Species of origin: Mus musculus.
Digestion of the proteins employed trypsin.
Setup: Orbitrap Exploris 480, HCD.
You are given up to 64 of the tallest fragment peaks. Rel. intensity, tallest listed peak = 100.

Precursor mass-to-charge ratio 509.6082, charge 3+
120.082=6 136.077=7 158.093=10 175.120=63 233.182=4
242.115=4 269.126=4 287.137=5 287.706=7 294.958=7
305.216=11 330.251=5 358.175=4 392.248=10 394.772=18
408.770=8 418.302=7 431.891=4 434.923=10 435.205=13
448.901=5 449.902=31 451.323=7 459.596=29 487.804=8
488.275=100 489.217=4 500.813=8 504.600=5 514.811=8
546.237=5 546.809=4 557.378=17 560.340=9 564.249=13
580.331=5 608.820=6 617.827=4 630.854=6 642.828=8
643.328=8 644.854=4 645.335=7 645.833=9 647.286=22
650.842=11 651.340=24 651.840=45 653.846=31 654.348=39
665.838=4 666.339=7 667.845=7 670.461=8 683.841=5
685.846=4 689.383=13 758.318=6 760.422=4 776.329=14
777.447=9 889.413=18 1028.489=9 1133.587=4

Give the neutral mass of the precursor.
A neutral mass of 1525.803 Da follows from (m/z − 1.00728) × 3.

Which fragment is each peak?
{"175.120": "y1 +R", "435.205": "y3 +ME", "564.249": "y4 +E", "418.302": "b1 +[+304.2071]-L", "287.706": "b2++ +R", "408.770": "b4++ +LE", "546.809": "b6++ +M[+15.9949]E", "158.093": "y1-NH3", "287.137": "y2-NH3", "546.237": "y4-H2O", "647.286": "y5-CH4SO", "776.329": "y6-CH4SO", "889.413": "y7-CH4SO", "557.378": "b2-NH3", "670.461": "b3-NH3", "667.845": "b8-H2O++", "488.275": "precursor-CH4SO+++", "305.216": "whole tag"}

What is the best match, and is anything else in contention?
[+304.2071]-LRLEM[+15.9949]EMER
Probability correct: 0.99